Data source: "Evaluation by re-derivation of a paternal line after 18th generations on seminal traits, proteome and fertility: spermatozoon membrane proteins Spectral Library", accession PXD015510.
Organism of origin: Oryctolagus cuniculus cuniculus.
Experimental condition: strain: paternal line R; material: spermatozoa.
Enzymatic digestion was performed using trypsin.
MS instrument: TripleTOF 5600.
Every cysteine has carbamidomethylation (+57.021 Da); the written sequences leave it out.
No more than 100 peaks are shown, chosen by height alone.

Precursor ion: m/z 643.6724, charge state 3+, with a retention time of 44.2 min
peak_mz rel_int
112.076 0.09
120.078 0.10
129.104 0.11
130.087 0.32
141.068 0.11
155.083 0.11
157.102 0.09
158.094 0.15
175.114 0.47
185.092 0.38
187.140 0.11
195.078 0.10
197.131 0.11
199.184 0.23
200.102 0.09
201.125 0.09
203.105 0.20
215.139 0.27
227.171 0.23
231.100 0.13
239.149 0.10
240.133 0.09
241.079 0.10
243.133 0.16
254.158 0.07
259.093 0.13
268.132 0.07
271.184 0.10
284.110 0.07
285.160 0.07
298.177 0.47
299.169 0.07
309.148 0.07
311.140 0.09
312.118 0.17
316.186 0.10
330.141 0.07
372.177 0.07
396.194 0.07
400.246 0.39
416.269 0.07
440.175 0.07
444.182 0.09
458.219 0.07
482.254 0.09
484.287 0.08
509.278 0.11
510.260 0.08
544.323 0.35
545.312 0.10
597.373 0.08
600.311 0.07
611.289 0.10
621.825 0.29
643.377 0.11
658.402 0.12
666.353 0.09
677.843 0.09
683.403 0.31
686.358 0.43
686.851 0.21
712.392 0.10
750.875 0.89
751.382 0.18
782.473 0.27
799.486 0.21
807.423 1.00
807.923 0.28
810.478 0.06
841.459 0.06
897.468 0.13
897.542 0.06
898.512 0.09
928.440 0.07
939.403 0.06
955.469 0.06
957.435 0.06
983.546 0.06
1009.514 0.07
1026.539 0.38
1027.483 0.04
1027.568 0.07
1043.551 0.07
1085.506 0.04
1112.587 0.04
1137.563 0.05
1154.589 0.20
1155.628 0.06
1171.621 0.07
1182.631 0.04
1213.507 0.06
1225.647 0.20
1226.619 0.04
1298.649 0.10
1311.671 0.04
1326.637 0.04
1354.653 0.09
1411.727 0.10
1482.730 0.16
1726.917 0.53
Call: TTLLEEAQEDVRQQLR (almost certain)
Modified residues: none
Calculated monoisotopic mass: 1927.9963 Da
Error: -0.5 ppm
Intensity explained: 58%
Backbone bonds with an ion: 10 of 15
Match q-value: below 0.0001
From protein: Cilia- and flagella-associated protein 57 (CFAP57, G1SN80)
Precursor neutral mass: 1927.995 Da
Residues the ladder does not order: E9-D10, V11-R12, Q14-R16
Fragment ions: {"416.27": "y3", "544.32": "y4", "799.49": "y6", "400.25": "y6²⁺", "1043.55": "y8", "1171.62": "y9", "621.83": "y10²⁺", "686.36": "y11²⁺", "750.88": "y12²⁺", "807.42": "y13²⁺", "1726.92": "y14", "203.11": "b2", "316.19": "b3", "158.09": "y1-NH3", "683.40": "y5-NH3", "782.47": "y6-NH3", "1026.54": "y8-NH3", "1154.59": "y9-NH3", "1225.65": "y10-NH3", "1354.65": "y11-NH3", "677.84": "y11-NH3²⁺", "1482.73": "y12-H2O", "185.09": "b2-H2O", "298.18": "b3-H2O", "197.13": "internal TL-H2O", "200.10": "internal AQ", "215.14": "internal TL", "231.10": "internal EE-CO", "243.13": "internal LE", "259.09": "internal EE", "372.18": "internal LEE", "751.38": "y12²⁺ 13C", "807.92": "y13²⁺ 13C"}